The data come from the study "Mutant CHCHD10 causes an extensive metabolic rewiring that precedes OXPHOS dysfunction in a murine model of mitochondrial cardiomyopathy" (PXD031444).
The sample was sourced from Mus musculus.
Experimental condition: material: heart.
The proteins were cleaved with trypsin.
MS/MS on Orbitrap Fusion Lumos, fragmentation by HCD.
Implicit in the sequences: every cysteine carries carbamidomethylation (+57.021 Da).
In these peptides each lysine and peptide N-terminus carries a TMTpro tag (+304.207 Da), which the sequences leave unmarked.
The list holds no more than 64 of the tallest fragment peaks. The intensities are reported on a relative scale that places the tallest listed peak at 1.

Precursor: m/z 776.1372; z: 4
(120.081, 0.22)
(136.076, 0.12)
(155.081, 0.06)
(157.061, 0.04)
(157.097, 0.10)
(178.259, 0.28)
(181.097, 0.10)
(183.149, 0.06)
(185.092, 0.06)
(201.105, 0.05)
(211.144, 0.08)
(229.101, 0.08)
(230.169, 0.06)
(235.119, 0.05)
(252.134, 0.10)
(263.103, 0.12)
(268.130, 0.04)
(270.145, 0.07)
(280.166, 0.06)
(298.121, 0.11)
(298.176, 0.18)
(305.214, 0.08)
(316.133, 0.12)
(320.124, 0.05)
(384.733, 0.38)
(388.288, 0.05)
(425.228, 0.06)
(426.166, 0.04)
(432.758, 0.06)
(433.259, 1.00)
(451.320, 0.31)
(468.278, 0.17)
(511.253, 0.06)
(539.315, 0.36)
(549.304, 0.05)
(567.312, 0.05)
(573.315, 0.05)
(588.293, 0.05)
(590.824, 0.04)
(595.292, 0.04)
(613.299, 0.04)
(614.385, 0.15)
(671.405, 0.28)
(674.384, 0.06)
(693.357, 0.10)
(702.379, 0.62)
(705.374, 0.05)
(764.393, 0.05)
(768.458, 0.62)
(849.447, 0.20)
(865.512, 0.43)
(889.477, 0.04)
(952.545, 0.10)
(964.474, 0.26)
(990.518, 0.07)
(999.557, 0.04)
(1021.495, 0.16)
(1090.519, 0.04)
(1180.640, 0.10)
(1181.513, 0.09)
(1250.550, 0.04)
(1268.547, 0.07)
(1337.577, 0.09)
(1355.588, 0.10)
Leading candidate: YAYFN(+0.98)GCSSPTAPLSPMSPPGYK [99%]
Modified residues: deamidation on N5
Formula: C129[13C]14H211N27[15N]4O41S2
Source protein: Gap junction alpha-1 protein (Gja1, P23242)
What each peak is: {"y1+ +K": 451.320, "y2+ +Y": 614.385, "y3+ +G": 671.405, "y4+ +P": 768.458, "y4++": 384.733, "y5+ +P": 865.512, "y5++": 433.259, "y6+ +S": 952.545, "y8+ +PM": 1180.640, "y8++": 590.824, "b1+ +Y": 468.278, "b2+ +A": 539.315, "b3+ +Y": 702.379, "b4+ +F": 849.447, "b5+ +N(+0.98)": 964.474, "b6+ +G": 1021.495, "b9+ +CSS": 1355.588, "b8-H2O+": 1250.550, "b9-H2O+": 1337.577, "a3+": 674.384, "int. PG": 155.081, "int. SP-CO": 157.097, "int. PL-CO": 183.149, "int. SP": 185.092, "int. PM-CO": 201.105, "int. PL": 211.144, "int. PM": 229.101, "int. PPG": 252.134, "int. FN(+0.98)": 263.103, "int. PTA": 270.145, "int. PLS-H2O": 280.166, "int. SPM-H2O": 298.121, "int. PLS": 298.176, "int. SPM": 316.133, "int. FN(+0.98)G": 320.124, "int. YFN(+0.98)": 426.166, "int. PTAPLS": 567.312, "int. PLSPMS": 613.299, "imm F": 120.081, "imm Y": 136.076, "tag ion": 305.214}